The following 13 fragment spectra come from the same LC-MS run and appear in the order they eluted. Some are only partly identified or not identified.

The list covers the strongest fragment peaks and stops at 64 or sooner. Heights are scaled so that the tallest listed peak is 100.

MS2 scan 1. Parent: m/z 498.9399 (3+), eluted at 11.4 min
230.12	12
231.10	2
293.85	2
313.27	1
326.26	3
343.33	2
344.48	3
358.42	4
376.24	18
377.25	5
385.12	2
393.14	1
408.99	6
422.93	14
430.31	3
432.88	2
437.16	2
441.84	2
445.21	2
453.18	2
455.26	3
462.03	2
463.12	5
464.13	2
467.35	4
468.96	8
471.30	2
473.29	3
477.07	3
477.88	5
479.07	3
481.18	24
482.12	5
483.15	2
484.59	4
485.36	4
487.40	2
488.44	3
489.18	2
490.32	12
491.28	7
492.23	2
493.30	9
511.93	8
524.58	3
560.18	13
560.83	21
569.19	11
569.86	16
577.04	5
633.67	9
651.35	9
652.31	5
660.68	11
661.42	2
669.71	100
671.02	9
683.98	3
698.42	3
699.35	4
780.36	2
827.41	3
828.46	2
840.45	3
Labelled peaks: no assignments
Candidate: unassigned

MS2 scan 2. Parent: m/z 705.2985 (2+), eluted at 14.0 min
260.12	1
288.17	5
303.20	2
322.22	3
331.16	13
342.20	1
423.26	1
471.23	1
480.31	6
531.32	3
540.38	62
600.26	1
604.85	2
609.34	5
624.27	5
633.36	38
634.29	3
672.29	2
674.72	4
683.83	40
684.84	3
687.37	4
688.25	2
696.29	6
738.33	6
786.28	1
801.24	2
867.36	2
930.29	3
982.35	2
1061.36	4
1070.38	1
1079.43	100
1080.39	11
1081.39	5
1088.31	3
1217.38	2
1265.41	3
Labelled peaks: no assignments
Candidate: unassigned

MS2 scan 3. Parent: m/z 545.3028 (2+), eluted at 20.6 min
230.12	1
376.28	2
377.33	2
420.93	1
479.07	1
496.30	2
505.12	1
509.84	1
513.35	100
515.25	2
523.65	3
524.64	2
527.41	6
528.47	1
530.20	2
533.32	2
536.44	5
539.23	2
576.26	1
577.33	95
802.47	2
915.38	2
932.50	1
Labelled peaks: no assignments
Candidate: unidentified

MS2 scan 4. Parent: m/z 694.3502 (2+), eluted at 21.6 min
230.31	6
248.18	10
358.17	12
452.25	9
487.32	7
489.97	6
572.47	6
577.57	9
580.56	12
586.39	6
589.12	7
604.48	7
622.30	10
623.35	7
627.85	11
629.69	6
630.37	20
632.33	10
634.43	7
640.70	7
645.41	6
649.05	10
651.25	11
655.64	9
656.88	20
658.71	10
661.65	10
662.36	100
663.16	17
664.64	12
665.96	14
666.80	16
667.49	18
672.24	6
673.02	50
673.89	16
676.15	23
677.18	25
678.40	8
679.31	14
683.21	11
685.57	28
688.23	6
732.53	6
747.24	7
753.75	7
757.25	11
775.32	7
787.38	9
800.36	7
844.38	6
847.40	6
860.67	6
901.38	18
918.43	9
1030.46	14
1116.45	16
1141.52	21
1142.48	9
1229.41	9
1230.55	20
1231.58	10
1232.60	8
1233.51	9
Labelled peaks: 844.38 = y7 | 901.38 = y8 | 1030.46 = y9 | 358.17 = b1 | 487.32 = b2 | 688.23 = b5 | 775.32 = b6 | 1116.45 = b8 | 747.24 = a6 | 757.25 = y6 or b6-H2O | 685.57 = prec-H2O++
Candidate: [+229.1629]-QEGSGSLC[+125.0477]PR
Certainty: 0.90
Precursor error: +6.8 ppm
Matched intensity: 16%
Source protein: Junctional cadherin 5-associated protein (Jcad, Q5DTX6)
Species: Mus musculus
Stretches of unproven order: S4-G5, L7-C8, P9-R10

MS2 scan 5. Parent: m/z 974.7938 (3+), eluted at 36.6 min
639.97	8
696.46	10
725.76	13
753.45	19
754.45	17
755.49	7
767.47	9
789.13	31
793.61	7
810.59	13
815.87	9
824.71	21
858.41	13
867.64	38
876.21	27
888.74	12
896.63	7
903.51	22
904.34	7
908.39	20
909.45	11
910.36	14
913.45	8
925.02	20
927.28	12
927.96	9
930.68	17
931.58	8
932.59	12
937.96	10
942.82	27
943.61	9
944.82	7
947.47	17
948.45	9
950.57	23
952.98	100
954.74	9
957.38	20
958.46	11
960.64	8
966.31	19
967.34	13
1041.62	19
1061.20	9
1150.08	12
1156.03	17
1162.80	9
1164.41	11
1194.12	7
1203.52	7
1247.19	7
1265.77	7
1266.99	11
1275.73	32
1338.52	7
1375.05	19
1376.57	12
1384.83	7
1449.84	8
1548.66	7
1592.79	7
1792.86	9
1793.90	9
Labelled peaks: no assignments
Candidate: no peptide assigned

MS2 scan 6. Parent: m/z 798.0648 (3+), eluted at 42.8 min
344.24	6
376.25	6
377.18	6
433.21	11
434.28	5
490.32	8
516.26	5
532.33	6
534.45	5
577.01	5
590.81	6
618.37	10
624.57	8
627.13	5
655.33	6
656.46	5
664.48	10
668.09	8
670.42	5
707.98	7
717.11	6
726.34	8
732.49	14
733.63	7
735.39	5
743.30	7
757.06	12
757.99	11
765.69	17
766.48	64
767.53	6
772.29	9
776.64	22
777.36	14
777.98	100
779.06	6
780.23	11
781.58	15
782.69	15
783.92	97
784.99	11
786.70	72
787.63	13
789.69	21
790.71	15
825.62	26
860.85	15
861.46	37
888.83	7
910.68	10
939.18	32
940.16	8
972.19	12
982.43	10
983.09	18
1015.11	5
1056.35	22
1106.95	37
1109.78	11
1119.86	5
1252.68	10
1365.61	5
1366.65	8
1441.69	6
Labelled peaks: no assignments
Candidate: no reliable match

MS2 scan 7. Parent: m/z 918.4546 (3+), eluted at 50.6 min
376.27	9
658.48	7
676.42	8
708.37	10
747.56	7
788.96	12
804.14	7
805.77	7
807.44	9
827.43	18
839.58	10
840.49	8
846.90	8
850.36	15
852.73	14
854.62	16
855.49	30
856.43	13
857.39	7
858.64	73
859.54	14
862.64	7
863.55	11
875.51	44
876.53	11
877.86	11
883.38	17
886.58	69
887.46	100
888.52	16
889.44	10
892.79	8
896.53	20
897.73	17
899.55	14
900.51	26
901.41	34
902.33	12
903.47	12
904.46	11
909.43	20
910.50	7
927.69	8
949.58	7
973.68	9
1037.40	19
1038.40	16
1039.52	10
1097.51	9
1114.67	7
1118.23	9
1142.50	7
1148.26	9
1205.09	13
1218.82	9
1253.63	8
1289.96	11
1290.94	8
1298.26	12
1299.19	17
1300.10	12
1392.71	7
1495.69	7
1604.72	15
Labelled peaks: no assignments
Candidate: no peptide assigned

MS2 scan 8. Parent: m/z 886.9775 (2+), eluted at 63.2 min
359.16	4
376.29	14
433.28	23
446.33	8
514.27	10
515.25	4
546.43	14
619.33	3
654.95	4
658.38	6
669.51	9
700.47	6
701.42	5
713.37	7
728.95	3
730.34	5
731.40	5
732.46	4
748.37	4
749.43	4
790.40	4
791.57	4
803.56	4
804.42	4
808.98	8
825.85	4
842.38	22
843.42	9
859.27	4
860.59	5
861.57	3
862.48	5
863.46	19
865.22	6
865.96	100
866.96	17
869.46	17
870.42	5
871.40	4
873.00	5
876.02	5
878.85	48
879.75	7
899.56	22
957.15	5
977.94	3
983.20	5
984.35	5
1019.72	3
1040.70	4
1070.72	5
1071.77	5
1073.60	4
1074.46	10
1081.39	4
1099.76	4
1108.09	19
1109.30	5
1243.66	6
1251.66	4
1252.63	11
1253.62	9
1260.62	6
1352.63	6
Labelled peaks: 842.38 = y8 | 899.56 = y9 | 1099.76 = b9 | 878.85 = prec-NH3++ | 843.42 = y8 iso1
Candidate: [+42.0106]-MGAK[+229.1629]QSGPAANGRTR
Certainty: 0.60
Competing matches: something unlisted (confidence 0.40)

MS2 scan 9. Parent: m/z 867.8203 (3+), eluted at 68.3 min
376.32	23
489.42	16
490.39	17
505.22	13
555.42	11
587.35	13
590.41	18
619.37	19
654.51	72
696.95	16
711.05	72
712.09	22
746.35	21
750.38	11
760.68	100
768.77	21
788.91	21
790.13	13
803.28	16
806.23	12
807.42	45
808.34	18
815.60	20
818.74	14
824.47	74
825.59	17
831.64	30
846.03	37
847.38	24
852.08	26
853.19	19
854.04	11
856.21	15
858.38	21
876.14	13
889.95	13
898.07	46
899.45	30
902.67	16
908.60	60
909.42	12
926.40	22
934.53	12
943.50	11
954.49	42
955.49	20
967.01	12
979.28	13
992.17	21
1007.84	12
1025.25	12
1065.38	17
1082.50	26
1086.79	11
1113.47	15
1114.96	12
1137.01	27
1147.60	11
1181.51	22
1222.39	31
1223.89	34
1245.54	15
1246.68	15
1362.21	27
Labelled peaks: no assignments
Candidate: no confident match

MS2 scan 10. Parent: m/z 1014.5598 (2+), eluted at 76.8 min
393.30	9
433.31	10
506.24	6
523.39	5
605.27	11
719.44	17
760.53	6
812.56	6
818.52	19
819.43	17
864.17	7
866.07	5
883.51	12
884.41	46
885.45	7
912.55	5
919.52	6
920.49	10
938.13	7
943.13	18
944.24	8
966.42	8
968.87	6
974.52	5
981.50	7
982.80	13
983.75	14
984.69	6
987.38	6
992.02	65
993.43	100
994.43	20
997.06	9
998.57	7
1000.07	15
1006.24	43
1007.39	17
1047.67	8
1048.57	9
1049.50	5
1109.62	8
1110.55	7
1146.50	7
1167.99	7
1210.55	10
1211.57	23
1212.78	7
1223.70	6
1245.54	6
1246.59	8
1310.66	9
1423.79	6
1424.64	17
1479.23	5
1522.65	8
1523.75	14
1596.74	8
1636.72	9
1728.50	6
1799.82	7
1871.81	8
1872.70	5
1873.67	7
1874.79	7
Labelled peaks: no assignments
Candidate: no confident match

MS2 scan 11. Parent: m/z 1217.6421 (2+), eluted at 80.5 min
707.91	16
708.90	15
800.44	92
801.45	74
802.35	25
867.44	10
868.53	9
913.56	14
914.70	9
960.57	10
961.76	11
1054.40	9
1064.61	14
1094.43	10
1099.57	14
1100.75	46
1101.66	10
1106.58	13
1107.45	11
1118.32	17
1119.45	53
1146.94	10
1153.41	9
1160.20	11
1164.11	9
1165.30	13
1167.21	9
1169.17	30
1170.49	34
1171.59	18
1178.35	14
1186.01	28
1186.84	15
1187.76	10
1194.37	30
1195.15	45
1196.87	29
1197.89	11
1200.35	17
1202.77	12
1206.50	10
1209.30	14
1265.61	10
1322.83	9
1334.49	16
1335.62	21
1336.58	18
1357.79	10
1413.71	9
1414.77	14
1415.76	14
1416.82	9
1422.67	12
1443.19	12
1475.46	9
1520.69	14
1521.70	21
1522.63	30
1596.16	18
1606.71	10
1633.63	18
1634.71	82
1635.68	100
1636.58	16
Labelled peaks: no assignments
Candidate: no peptide assigned

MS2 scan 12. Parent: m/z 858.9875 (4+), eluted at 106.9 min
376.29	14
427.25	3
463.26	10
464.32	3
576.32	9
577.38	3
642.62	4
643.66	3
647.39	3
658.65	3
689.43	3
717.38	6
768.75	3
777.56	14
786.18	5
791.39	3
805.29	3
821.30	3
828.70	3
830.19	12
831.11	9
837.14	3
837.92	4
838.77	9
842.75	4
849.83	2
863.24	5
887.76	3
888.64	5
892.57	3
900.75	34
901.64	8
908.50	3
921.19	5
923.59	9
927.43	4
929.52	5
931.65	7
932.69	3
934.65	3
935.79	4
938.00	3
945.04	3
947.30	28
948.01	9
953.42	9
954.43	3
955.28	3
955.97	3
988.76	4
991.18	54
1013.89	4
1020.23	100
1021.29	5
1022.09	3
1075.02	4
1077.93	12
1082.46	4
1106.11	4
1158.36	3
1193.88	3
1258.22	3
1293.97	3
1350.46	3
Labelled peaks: 376.29 = y1 | 463.26 = y2 | 576.32 = y3 | 647.39 = y4 | 931.65 = y14++ | 1075.02 = y17++ | 830.19 = b14++ | 1258.22 = b20++ | 777.56 = b13-H2O++ | 464.32 = y2 iso1 | 577.38 = y3 iso1
Candidate: [+229.1629]-QLSDLGAQLESSISPSDK[+229.1629]AEAISALSK[+229.1629]
Certainty: 0.95
Precursor error: +7.0 ppm
Matched intensity: 16%
Source protein: Golgin subfamily A member 4 (Golga4, Q91VW5)
Species: Mus musculus
Stretches of unproven order: Q1-E10, S11-I13, P15-E20, A21-S23

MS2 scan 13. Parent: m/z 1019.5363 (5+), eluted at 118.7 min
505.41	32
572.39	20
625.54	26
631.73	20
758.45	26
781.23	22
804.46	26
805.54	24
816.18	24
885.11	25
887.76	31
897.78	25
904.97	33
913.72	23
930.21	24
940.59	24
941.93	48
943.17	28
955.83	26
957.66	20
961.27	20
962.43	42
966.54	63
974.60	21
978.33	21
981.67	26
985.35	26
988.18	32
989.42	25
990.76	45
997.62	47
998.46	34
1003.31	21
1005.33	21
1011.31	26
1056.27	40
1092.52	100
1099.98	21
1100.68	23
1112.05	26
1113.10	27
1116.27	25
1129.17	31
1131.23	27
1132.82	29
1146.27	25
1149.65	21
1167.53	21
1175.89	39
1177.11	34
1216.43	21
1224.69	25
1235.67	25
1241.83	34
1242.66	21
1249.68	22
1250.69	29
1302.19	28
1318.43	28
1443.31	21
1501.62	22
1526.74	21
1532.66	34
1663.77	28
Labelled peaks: no assignments
Candidate: no peptide assigned

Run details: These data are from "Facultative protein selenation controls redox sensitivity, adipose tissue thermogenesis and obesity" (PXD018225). Organism: Mus musculus. The proteins underwent trypsin digestion. Note that the data were acquired on LTQ Orbitrap Velos with CID fragmentation. MS2 resolution: low (0.5 m/z tolerance).